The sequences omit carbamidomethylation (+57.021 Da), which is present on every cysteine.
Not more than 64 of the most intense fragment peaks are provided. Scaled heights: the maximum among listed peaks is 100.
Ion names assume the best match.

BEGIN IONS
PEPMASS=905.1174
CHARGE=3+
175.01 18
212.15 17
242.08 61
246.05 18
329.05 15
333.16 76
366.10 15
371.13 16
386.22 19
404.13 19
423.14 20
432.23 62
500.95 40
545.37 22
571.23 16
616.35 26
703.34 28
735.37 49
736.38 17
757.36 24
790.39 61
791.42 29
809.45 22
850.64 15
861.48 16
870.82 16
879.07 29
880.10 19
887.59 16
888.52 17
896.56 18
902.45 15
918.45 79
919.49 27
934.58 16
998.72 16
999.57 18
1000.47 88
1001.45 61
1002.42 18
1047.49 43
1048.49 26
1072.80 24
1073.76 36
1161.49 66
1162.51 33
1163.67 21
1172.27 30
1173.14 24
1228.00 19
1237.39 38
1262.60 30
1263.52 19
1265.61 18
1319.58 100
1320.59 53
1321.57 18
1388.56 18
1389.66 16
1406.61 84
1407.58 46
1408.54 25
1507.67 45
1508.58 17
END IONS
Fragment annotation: none
Peptide call: no peptide assigned

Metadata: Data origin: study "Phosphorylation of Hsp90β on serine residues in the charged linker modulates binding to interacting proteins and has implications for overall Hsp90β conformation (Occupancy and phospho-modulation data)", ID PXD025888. organism=Homo sapiens. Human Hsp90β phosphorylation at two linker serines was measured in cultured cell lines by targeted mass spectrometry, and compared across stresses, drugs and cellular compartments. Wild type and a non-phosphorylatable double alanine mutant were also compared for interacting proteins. The instrument used was Orbitrap Fusion. Fragment tolerance: 0.5 m/z.